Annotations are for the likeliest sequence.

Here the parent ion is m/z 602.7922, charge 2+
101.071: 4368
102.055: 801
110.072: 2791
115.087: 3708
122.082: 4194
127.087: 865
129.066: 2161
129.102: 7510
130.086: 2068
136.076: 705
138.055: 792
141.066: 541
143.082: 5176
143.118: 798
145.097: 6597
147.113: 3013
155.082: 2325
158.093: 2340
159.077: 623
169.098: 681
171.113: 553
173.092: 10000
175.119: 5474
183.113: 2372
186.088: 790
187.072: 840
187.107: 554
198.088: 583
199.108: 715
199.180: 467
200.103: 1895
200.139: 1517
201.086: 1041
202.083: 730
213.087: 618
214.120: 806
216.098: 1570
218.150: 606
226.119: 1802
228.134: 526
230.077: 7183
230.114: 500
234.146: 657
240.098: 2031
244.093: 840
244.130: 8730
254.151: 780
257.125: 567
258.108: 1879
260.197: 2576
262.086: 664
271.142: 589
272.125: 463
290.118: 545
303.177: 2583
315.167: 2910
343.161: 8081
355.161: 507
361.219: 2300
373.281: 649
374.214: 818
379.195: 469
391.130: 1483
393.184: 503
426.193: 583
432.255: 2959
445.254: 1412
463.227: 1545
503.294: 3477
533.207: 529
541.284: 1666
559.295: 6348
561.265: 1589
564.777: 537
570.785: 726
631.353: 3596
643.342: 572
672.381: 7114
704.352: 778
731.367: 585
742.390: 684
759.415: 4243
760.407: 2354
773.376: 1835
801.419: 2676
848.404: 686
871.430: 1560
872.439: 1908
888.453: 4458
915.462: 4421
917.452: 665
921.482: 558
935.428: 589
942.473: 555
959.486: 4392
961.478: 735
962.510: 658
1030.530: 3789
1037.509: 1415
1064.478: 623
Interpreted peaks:
ion	m/z
y(1)+	175.119
y(2)+	303.177
y(3)+	374.214
y(4)+	445.254
y(5)+	559.295
y(6)+	672.381
y(7)+	801.419
y(8)+	915.462
b(2)+	143.082
b(3)+	290.118
b(5)+	533.207
y(1)-NH3+	158.093
b(3)-CH4SO+	226.119
a(2)+	115.087
int. NAA	257.125
int. AAQ	271.142
int. M[+15.9949]NE	391.130
Imm-Q	101.071
Imm-E	102.055
Best hit: AAM[+15.9949]NEINAAQR
Probability: 99%
Monoisotopic mass: 1203.5666 Da
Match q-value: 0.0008
Protein: Band 7 domain-containing protein (D9Q98_005035, A0A9D4TNB9)
Organism: Chlorella vulgaris
Neutral mass: 1203.570 Da
Order not shown by the fragments: none
Probably co-isolated: TAAAEQQAASVR, charge 2, m/z 601.81; its peaks: b(2)+ 173.092, b(3)+ 244.130, b(4)+ 315.167, y(3)+ 361.219, y(4)+ 432.255, y(5)+ 503.294, y(6)+ 631.353, y(7)+ 759.415, y(8)+ 888.453, y(9)+ 959.486, y(10)+ 1030.530

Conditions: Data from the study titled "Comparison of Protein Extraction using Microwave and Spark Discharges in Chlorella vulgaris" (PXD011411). The sample is from Chlorella vulgaris. Recorded for this sample: material: whole cells; treatment: spark discharge; extract: pellet; time: directly processed. The peptides come from proteins digested with trypsin. The instrument in this experiment was Q Exactive; ions were fragmented by HCD.